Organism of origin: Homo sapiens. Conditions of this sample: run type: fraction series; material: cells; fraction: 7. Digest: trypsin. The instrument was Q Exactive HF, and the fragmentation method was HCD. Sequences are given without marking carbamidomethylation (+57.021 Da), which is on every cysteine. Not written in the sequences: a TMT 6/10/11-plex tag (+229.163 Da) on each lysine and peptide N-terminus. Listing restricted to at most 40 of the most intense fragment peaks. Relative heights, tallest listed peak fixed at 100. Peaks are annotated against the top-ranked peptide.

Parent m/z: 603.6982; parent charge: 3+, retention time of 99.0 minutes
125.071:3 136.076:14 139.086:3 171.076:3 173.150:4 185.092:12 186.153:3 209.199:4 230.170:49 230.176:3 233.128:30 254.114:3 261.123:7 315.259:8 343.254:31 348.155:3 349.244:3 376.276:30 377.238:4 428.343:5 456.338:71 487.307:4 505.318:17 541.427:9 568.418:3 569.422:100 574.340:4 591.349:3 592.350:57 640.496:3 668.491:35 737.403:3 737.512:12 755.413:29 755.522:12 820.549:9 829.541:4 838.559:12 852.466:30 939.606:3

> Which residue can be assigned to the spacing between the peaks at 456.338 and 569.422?
Observed difference: 113.084. Matching residue: leucine or isoleucine (L/I). Residue mass: 113.084.

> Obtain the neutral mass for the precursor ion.
Using (m/z − 1.00728) × 3, the mass is 1808.073 Da.

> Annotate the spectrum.
376.276 y(1) +K | 505.318 y(2) +E | 592.350 y(3) +S | 755.413 y(4) +Y | 852.466 y(5) +P | 343.254 b(1) +L | 456.338 b(2) +L | 569.422 b(3) +I | 668.491 b(4) +V | 755.522 b(5) +S | 487.307 y(2)-H2O | 574.340 y(3)-H2O | 737.403 y(4)-H2O | 737.512 b(5)-H2O | 838.559 b(6)-H2O | 939.606 b(7)-H2O | 315.259 a(1) | 428.343 a(2) | 541.427 a(3) | 640.496 a(4) | 233.128 PY-CO internal | 261.123 PY internal | 348.155 PYS internal | 136.076 imm. Y | 230.170 cleaved tag

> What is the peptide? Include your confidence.
LLIVSTTPYSEK
Match confidence: high, 99%

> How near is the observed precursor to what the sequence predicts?
The calculated m/z equals 603.6973; accordingly, the error equals +1.5 ppm.

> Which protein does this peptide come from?
RuvB-like 2 (RUVBL2, Q9Y230), residues 354 to 365.